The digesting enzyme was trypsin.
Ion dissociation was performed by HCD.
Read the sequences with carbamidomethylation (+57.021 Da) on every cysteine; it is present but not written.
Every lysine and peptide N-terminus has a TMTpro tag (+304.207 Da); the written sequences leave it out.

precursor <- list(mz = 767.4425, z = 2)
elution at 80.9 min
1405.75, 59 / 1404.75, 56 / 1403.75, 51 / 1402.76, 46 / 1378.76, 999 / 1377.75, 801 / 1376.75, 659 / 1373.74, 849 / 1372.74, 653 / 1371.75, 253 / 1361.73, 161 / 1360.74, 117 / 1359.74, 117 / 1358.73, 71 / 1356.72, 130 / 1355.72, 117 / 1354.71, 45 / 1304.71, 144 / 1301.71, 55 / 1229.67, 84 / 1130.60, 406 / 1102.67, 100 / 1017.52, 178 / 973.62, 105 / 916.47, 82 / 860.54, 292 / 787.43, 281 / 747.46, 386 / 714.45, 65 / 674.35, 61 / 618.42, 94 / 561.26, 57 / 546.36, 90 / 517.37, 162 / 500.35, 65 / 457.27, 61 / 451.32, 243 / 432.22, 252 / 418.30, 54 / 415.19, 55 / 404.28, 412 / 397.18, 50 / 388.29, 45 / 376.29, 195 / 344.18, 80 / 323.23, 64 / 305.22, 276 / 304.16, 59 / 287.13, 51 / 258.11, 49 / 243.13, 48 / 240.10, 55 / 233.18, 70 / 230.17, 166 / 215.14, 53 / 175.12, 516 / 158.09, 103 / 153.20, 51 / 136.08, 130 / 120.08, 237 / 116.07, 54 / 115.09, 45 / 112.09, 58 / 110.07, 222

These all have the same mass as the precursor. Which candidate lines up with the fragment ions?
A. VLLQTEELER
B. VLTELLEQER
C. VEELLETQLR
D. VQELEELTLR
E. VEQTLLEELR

(B)

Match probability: 0.99
Peak annotations: 175.12 y1, 304.16 y2, 432.22 y3, 561.26 y4, 674.35 y5, 787.43 y6, 916.47 y7, 1017.52 y8, 1130.60 y9, 404.28 b1, 517.37 b2, 618.42 b3, 747.46 b4, 860.54 b5, 973.62 b6, 1102.67 b7, 158.09 y1-NH3, 287.13 y2-NH3, 415.19 y3-NH3, 376.29 a1, 344.18 LTE internal, 457.27 LTEL internal, 112.09 R-NH3 immonium, 305.22 tag ion